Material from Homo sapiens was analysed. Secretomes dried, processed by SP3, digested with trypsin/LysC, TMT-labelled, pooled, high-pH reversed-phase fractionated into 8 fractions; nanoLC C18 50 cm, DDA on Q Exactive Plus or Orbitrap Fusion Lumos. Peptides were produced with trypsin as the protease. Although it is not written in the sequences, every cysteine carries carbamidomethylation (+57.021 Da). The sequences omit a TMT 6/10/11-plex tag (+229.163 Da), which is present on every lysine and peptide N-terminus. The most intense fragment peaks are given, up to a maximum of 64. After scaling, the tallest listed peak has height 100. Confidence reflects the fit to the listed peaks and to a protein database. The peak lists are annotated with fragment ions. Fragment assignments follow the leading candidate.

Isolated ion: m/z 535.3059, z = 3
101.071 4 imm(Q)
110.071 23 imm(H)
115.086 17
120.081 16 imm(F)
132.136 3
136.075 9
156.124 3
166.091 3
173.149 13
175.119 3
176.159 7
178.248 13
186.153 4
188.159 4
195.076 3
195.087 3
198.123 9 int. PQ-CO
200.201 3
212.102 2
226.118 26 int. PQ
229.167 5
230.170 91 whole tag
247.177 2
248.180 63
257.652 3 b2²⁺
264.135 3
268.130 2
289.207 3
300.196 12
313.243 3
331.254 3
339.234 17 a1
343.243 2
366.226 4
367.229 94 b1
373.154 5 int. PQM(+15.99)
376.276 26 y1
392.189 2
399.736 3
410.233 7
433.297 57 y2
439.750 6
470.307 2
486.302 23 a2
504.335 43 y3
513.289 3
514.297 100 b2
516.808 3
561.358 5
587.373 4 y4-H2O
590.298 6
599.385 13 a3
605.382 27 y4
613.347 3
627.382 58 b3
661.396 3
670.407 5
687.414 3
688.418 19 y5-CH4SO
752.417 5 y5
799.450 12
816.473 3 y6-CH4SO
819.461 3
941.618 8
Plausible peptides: {"HFIPQM(+15.99)TAGK": "99%"}
Formula: C67[13C]8H120N16[15N]2O18S; Intensity explained: 71%; Bond coverage: 8 of 9; From protein: Long-chain specific acyl-CoA dehydrogenase, mitochondrial (ACADL, P28330)